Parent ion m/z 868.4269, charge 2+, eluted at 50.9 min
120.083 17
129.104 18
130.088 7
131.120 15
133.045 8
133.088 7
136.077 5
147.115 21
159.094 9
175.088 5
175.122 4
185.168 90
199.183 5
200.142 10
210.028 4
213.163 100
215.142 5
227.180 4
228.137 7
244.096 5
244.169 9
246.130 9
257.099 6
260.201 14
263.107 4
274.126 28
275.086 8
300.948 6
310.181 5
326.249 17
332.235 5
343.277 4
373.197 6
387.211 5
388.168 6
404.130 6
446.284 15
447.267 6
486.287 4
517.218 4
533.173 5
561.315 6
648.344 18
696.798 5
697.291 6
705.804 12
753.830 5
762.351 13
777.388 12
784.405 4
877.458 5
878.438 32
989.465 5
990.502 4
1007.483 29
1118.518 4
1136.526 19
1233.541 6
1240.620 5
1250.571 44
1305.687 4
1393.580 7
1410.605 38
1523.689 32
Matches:
1) VILC(cam)NEETESDWLK (prob. 99%)
Precursor error: +14.9 ppm | Protein match: Uncharacterized protein (BTBSAS_70123, A0A1D2LG58) | Residues the ladder does not order: V1-I2
Fragment matches:
129.104: y1-18
130.088: y1-17
133.045: immonium C(cam)
147.115: y1
159.094: immonium W
185.168: a2
199.183: int(IL-28)
213.163: b2
227.180: int(IL)
244.096: int(NE)
246.130: int(LC(cam)-28)
260.201: y2
274.126: int(LC(cam))
275.086: int(C(cam)N)
326.249: b3
387.211: int(ILC(cam))
388.168: int(LC(cam)N)
404.130: int(C(cam)NE)
446.284: y3
517.218: int(LC(cam)NE)
533.173: int(C(cam)NEE)
561.315: y4
648.344: y5
696.798: y11-18^2+
697.291: y11-17^2+
705.804: y11^2+
753.830: y12-17^2+
762.351: y12^2+
777.388: y6
878.438: y7
989.465: y8-18
1007.483: y8
1118.518: y9-18
1136.526: y9
1233.541: y10-17
1250.571: y10
1393.580: y11-17
1410.605: y11
1523.689: y12

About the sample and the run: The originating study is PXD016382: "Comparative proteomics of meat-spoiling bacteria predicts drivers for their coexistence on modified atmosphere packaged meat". Proteins were digested with trypsin. MS instrument: Q Exactive HF-X | fragmentation: HCD.